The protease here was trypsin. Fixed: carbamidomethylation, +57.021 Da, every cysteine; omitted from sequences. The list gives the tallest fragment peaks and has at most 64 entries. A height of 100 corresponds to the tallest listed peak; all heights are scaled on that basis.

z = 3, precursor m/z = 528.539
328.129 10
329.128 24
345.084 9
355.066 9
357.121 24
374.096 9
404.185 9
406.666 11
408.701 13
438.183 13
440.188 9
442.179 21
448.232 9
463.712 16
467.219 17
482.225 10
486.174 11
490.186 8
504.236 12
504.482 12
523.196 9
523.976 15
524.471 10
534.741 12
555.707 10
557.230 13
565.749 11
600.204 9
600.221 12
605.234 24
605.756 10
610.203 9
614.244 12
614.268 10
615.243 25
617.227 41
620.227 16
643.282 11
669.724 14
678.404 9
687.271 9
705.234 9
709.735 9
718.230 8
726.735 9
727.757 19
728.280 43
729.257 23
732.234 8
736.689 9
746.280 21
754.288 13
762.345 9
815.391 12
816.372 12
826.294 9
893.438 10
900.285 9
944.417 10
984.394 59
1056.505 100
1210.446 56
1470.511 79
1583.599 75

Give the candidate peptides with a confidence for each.
LY[Phospho]QDTHQEY[Phospho]AR
Estimated probability: 99%

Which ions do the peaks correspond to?
ion	m/z
y10+	1470.511
p+	1583.599
y7+	984.394
y9-NH3+	1210.446
y5-H2O+	728.280
b2+	357.121
a2+	329.128
y9-H2O++	605.234
y5-NH3+	729.257
y6++	442.179
y5+	746.280
b9++	669.724
y9++	614.244
y4-H2O+	600.221
b4+	600.204

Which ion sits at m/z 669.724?
That's b9++ at m/z 669.724, in other words the first 9 residues (LYQDTHQEY), charge 2+.

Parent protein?
Little elongation complex subunit 1 (ICE1, Q9Y2F5), residues 108 to 118.

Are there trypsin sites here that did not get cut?
Zero.